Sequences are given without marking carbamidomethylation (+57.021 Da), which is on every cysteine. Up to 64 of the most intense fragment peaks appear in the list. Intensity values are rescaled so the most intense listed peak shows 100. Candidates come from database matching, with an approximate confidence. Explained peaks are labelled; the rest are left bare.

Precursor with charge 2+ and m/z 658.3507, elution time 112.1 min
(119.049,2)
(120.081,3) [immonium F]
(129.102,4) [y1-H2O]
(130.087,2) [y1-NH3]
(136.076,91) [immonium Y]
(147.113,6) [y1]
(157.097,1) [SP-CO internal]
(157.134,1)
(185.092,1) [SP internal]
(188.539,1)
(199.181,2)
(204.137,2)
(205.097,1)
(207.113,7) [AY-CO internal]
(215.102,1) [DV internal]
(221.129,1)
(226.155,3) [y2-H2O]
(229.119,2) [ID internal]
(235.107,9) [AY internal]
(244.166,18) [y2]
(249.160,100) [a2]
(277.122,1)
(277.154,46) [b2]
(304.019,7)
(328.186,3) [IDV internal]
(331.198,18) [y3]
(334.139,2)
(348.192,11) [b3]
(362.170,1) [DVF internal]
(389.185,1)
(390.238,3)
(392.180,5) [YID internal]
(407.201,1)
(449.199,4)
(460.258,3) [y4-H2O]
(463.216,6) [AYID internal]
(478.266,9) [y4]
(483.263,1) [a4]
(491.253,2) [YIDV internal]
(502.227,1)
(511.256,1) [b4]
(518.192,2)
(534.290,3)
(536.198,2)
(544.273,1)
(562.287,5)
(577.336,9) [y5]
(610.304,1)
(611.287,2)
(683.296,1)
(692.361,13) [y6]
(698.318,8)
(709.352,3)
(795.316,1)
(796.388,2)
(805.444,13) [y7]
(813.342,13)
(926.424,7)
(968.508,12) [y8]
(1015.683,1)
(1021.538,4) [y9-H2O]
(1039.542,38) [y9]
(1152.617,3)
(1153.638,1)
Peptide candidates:
1) YIAYIDVFSPK (99%)
Modified residues: none | Formula: C65H94N12O17 | Monoisotopic mass: 1314.6860 Da | Mass error: +0.7 ppm | Cleavages seen: 9 of 10 | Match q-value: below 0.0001 | Residues the ladder does not order: Y1-I2

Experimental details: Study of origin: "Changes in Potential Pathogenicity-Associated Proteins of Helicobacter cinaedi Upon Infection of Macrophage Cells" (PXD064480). Organism(s): Helicobacter cinaedi CCUG 18818 = ATCC BAA-847. Sample details: strain: ATCC BAA-847. Proteins were subjected to digestion with trypsin. Instrument = Q Exactive HF.